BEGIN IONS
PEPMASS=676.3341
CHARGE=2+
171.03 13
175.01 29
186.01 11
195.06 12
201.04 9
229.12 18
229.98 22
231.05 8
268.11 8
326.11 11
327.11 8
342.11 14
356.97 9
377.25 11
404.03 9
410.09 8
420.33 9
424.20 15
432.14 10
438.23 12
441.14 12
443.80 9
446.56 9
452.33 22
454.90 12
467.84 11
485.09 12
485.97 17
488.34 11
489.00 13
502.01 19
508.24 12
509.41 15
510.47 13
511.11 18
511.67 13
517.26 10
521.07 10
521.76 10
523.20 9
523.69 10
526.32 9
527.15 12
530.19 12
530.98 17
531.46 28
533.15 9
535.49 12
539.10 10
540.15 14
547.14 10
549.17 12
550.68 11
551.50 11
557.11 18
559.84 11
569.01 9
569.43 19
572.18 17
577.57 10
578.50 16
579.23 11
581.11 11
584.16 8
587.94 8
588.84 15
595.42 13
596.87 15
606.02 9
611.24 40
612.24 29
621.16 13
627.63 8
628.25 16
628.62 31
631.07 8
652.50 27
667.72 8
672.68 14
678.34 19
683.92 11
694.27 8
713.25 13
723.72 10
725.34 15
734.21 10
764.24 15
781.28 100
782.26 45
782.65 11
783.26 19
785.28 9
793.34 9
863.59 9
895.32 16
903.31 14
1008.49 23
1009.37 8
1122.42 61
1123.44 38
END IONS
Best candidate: TQNNLGIAYSDR (toss-up); else TQNNLGLAYSDR (toss-up)
Precursor neutral mass: 1350.654 Da
Annotation for the first candidate: 175.01 is y1; 229.98 is b2; 326.11 is b3-H2O; 441.14 is b4-NH3; 540.15 is y4; 611.24 is y5; 628.25 is b6; 764.24 is y7-NH3; 781.28 is y7; 782.26 is y7 isotope; 1008.49 is y9; 1009.37 is y9 isotope; 1122.42 is y10; 1123.44 is y10 isotope

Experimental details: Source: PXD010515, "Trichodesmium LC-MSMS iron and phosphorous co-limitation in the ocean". The sample under study is from Trichodesmium erythraeum IMS101. Sample conditions: strain: IMS101. Cleavage enzyme: trypsin. Measured on Orbitrap Fusion. Fragments were measured at unit resolution, so match them within 0.5 m/z.